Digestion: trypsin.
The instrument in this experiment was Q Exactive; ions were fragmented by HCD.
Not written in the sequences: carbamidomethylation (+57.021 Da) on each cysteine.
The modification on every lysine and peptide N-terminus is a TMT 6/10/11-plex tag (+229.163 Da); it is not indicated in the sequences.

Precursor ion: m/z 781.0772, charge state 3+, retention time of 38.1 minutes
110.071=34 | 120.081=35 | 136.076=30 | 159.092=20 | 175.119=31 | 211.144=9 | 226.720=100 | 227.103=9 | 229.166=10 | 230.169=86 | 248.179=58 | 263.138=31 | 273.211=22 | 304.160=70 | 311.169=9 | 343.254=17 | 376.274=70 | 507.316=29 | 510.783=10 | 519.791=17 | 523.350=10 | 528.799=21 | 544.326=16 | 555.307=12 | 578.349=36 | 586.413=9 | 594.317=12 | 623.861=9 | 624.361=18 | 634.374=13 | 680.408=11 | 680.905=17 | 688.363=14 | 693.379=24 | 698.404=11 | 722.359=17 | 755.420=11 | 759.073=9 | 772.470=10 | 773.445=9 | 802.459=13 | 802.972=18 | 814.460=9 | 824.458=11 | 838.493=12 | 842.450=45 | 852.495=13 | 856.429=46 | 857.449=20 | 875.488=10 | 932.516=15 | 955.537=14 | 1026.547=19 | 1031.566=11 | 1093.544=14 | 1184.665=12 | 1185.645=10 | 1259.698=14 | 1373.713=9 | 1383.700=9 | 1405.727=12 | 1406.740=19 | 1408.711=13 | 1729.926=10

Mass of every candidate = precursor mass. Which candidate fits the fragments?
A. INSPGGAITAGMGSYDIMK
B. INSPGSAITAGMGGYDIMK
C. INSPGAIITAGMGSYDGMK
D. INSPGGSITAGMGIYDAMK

Answer: D
Matches (b and y ions) = 6 for A, 6 for B, 6 for C and 13 for D.

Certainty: secure
Peak identities: 136.076 imm Y; 230.169 intact tag; 343.254 b1; 376.274 y1; 507.316 y2; 544.326 b3; 578.349 y3; 624.361 b4-NH3; 693.379 y4; 698.404 b5; 755.420 b6; 814.460 a7; 824.458 b7-H2O; 842.450 b7; 856.429 y5; 955.537 b8; 1026.547 y7; 1184.665 b11